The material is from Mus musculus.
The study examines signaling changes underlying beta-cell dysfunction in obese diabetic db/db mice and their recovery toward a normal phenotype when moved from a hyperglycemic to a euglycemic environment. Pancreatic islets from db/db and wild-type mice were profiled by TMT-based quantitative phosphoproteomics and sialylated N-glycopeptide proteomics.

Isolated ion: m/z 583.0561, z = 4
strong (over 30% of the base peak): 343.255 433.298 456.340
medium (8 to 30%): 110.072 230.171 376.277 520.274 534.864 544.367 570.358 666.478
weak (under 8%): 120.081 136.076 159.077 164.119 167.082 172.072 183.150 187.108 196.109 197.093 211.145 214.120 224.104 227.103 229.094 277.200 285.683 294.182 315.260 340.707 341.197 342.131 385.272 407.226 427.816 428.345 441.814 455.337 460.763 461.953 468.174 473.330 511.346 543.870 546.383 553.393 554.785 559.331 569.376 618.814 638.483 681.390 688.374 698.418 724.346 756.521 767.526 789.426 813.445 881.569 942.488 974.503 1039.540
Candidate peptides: {"[TMT6plex]-LIPITGGNAGS[Phospho]PEDQHGK[TMT6plex]": 0.99}
Chemical formula: C92[13C]8H164N25[15N]2O34P | Theoretical neutral mass: 2328.1881 Da | Bonds covered: 13 of 17 | Species: Mus musculus | Order taken from the database: N8-S11
Fragment ions: 456.34 [b2] | 433.30 [y2] | 343.26 [b1] | 230.17 [intact tag] | 666.48 [b4] | 570.36 [y3] | 376.28 [y1] | 520.27 [y7 2+] | 110.07 [H immonium] | 315.26 [a1] | 428.35 [a2] | 698.42 [y4] | 183.15 [int IP-CO] | 638.48 [a4] | 554.79 [y8-H3PO4 2+] | 285.68 [y3 2+] | 813.45 [y5] | 681.39 [y4-NH3] | 159.08 [int TG] | 553.39 [b3] | 1039.54 [y7] | 767.53 [b5] | 407.23 [y5 2+] | 211.15 [int IP] | 341.20 [y4-NH3 2+] | 229.09 [int GGN] | 342.13 [int PED] | 618.81 [y10-H3PO4 2+] | 942.49 [y6] | 227.10 [int PE] | 881.57 [b7] | 172.07 [int GN]